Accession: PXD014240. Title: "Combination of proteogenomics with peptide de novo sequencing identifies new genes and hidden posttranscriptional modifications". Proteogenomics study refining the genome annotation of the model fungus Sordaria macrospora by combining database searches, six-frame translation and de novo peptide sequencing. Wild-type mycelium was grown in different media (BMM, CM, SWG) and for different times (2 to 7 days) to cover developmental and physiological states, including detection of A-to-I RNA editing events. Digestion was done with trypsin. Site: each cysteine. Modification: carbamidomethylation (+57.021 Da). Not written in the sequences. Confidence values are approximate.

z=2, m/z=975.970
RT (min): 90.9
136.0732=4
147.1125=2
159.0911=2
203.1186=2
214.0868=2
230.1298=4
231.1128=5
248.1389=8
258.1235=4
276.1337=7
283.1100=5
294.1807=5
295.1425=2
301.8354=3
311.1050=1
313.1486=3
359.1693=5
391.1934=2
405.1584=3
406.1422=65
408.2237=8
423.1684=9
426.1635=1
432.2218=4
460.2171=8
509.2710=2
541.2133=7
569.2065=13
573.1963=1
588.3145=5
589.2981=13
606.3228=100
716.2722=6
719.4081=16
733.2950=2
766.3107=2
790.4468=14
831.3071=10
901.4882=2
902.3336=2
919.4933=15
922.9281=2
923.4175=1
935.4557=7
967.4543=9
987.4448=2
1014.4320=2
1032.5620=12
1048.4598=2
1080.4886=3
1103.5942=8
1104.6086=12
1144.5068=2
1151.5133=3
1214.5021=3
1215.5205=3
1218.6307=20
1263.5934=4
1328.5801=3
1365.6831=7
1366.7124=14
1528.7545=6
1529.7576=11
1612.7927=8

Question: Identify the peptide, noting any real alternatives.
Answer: QFM[Oxidation]YFDALEALPTNFK (99%)

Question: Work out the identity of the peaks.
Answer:
606.3228,y5
406.1422,b3-NH3
1218.6307,y11
719.4081,y6
919.4933,y8
790.4468,y7
589.2981,y5-NH3
569.2065,b4-NH3
1032.5620,y9
831.3071,b6-NH3
423.1684,b3
967.4543,parent-NH3 2+
1103.5942,y10
248.1389,a2
460.2171,internal-PTNF
408.2237,y3
276.1337,b2
716.2722,b5-NH3
1528.7545,y13
359.1693,b3-CH4SO
294.1807,y2
588.3145,y5-H2O
283.1100,internal-M[Oxidation]Y-CO
136.0732,immonium Y
258.1235,b2-H2O
313.1486,internal-PTN
1328.5801,b11-NH3
1214.5021,b10-H2O
405.1584,b3-H2O
1014.4320,b8-H2O
902.3336,b7-NH3
391.1934,y3-NH3
147.1125,y1
733.2950,b5
509.2710,y4
311.1050,internal-M[Oxidation]Y
573.1963,internal-M[Oxidation]YFD
426.1635,internal-YFD

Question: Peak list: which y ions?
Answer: y1, y2, y3, y4, y5, y6, y7, y8, y9, y10, y11 and y13.